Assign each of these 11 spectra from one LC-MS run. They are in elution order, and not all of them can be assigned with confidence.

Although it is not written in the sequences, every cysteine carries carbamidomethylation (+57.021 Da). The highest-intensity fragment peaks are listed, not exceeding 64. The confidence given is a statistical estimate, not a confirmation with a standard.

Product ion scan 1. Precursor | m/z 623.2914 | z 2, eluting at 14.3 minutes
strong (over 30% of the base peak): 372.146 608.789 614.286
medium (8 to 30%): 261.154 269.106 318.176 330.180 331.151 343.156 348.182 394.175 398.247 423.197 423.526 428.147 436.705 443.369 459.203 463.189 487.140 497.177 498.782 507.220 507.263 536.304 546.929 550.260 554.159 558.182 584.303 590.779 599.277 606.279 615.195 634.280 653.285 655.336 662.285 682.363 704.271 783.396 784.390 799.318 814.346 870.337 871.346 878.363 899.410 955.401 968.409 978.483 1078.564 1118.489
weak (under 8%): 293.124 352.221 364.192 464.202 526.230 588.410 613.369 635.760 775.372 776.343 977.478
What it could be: no reliable match
Neutral mass: 1244.568 Da

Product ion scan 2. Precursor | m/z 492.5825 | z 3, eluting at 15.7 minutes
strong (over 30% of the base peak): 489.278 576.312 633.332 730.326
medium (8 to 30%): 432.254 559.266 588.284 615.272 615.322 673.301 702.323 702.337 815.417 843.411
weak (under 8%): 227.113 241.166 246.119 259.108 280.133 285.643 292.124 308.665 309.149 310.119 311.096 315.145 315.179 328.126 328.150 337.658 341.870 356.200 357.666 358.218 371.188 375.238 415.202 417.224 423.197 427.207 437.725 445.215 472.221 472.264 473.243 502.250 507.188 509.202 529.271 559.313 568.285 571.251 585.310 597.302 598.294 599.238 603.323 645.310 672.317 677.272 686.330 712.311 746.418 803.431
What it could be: unknown
Neutral mass: 1474.726 Da

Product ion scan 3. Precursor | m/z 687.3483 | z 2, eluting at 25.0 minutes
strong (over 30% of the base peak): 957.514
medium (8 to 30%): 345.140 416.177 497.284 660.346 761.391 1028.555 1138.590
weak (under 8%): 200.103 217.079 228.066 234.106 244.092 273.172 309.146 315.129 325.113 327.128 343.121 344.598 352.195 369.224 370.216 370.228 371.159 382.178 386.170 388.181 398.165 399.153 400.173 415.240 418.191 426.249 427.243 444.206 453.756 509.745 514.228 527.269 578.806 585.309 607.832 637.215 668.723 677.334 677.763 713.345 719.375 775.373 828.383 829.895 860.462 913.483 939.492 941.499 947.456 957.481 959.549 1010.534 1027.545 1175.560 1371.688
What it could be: none found
Neutral mass: 1372.682 Da
Seems to contain ions of: TDQAPVTYAGPPR (2+, m/z 686.85): b(3) (345.140), y(3) (369.224), b(4) (416.177), y(4) (426.249), y(5) (497.284), y(6) (660.346), b(7) (713.345), y(7) (761.391), y(8) (860.462), y(9) (957.514), y(10) (1028.555)

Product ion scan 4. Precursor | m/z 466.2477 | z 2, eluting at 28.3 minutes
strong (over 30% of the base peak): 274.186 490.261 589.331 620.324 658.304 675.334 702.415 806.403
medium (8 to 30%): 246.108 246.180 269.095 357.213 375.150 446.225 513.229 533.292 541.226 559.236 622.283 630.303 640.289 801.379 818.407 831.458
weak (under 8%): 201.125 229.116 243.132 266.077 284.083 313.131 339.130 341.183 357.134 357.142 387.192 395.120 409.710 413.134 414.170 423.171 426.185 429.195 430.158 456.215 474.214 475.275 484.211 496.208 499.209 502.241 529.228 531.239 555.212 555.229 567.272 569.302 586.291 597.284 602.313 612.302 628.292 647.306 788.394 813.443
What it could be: no confident match
Neutral mass: 930.481 Da

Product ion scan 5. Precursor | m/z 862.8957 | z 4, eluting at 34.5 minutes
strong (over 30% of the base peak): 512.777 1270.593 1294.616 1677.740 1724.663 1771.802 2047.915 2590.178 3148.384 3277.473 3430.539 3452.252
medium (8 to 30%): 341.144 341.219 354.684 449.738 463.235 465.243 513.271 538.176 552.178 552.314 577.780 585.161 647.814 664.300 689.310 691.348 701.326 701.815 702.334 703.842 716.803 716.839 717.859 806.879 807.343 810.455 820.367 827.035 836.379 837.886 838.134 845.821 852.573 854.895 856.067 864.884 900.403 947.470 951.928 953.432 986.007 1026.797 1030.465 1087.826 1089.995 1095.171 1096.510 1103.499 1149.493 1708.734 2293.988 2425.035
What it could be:
1. TAQAYRPHVMDMFEPQDHPHDTEYPGGPPK [0.90]
Species: Caulobacter vibrioides
Neutral mass: 3447.554 Da
Fragment matches: y(3) (341.219), y(6) (552.314), y(12) (1294.616), y(12) 2+ (647.814), y(15) 2+ (837.886), y(16) (1771.802), y(18) (2047.915), y(19) 2+ (1089.995), y(20) (2293.988), y(21) (2425.035), y(27) (3148.384), b(6) (691.348), b(8) 2+ (463.235), b(9) 2+ (512.777), b(11) (1270.593), b(12) 2+ (701.326), b(14) (1677.740), b(16) 2+ (951.928), PQD internal (341.144)

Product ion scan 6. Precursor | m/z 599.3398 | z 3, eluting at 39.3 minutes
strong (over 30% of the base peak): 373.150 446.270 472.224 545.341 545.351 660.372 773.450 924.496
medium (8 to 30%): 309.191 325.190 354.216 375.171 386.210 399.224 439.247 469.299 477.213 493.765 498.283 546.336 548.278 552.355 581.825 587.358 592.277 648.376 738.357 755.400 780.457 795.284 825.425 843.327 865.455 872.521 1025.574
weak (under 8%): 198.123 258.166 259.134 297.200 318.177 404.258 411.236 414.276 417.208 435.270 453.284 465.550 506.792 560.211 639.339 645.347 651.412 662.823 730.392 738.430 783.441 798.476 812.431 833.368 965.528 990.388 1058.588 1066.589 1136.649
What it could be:
1. ADWVKPGAVVIDVGITR [0.99]
Species: Caulobacter vibrioides
Neutral mass: 1794.998 Da
Fragment matches: y(4) (446.270), y(5) (545.341), y(6) (660.372), y(7) (773.450), y(8) (872.521), b(3) (373.150), b(4) (472.224), b(8) (825.425), b(9) (924.496), b(11) (1136.649), PGAV internal (325.190), KPGA internal (354.216)

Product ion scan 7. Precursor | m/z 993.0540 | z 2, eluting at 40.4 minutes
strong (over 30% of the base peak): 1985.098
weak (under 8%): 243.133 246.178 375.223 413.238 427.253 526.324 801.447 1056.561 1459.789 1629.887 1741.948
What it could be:
1. IEIAVAGFKPEELNVEVK [0.90]
Species: Caulobacter vibrioides
Neutral mass: 1984.093 Da
Fragment matches: y(2) (246.178), y(3) (375.223), y(9) (1056.561), y(13) (1459.789), y(15) (1629.887), b(2) (243.133), b(4) (427.253), b(5) (526.324), b(8) (801.447), parent (1985.098)

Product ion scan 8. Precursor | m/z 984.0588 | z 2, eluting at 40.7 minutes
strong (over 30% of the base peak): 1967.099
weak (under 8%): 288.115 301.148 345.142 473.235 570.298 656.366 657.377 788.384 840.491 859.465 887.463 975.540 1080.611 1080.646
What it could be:
1. TADGKPAFVPLTLPGEVVR [0.90]
Species: Caulobacter vibrioides
Neutral mass: 1966.103 Da
Fragment matches: y(6) (656.366), y(10) (1080.646), y(16) 2+ (840.491), b(3) (288.115), b(4) (345.142), b(5) (473.235), b(6) (570.298), b(8) (788.384), b(9) (887.463), a(9) (859.465), parent-NH3 2+ (975.540), parent (1967.099), DGK internal (301.148)

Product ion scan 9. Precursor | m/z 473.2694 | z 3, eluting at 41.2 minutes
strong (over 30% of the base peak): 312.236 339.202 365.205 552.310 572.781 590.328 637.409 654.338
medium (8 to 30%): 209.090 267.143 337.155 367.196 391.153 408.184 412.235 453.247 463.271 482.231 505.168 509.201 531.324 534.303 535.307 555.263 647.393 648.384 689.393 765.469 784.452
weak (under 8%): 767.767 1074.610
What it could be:
1. QVGVPALVVFM(ox)NK [0.90]
Species: Caulobacter vibrioides
Neutral mass: 1416.786 Da
Fragment matches: y(3) (408.184), y(4) (555.263), y(5) (654.338), b(6) (552.310), y(5)-CH4SO (590.328), b(3)-H2O (267.143), b(4)-NH3 (367.196), b(5)-H2O (463.271), b(6)-H2O (534.303), b(7)-H2O (647.393), b(7)-NH3 (648.384)

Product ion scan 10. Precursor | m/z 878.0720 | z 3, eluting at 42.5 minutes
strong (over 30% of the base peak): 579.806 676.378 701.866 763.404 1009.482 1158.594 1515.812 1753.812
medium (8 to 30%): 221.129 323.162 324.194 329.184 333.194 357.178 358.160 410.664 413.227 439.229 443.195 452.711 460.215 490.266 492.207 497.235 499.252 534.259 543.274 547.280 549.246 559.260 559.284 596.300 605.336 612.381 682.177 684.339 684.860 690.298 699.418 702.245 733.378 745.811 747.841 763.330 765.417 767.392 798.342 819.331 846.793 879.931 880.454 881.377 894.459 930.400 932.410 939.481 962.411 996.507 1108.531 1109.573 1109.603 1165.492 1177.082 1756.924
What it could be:
1. EAQNSAAM(ox)LTTFNEVDMSAVM(ox)ALR [0.90]
Species: Caulobacter vibrioides
Neutral mass: 2631.194 Da
Fragment matches: y(5) (605.336), y(6) (676.378), y(7) (763.404), y(8) (894.459), y(9) (1009.482), y(10) (1108.531), b(4) (443.195), b(8) (819.331), b(9) (932.410), y(6)-CH4SO (612.381), TFNE internal (492.207)

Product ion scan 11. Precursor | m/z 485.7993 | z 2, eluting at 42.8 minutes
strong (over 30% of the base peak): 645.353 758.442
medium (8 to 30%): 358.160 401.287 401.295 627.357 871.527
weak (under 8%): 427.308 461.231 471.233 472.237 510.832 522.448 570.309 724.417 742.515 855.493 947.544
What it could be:
1. VILLEDLR [0.75]
Neutral mass: 969.584 Da
Fragment matches: y(5) (645.353), y(6) (758.442), y(7) (871.527), y(5)-H2O (627.357), LED internal (358.160)

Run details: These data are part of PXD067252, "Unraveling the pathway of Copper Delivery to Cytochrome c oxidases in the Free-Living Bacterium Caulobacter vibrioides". Species sampled: Caulobacter vibrioides NA1000. The sample: strain: NA1000; material: whole cells. The peptides come from proteins digested with trypsin. Instrument | timsTOF Pro.